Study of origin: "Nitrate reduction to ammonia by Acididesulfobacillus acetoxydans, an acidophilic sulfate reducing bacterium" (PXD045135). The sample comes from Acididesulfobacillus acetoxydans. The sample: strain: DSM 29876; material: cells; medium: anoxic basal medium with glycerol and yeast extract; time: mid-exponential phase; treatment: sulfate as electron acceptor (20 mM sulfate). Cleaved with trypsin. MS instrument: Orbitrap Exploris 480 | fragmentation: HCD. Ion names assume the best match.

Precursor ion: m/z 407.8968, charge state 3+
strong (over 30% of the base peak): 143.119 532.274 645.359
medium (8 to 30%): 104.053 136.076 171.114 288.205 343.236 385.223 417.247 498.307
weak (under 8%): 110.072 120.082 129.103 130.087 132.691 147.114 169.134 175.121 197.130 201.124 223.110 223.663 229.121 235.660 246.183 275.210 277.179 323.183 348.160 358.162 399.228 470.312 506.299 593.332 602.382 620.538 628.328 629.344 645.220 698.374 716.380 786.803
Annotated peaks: 147.114 y1, 246.183 y2, 343.236 y3, 506.299 y4, 593.332 y5, 385.223 b3, 498.307 b4, 629.344 b5, 716.380 b6, 129.103 y1-H2O, 130.087 y1-NH3, 698.374 b6-H2O, 470.312 a4, 348.160 internal-SYP, 104.053 imm(M), 136.076 imm(Y)
Best match: IRDIMSYPVK (0.99)
Error: +8.0 ppm
Bond coverage: 7 of 9
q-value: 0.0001
Organism: Acididesulfobacillus acetoxydans
Precursor neutral mass: 1220.669 Da
Order not shown by the fragments: I1-D3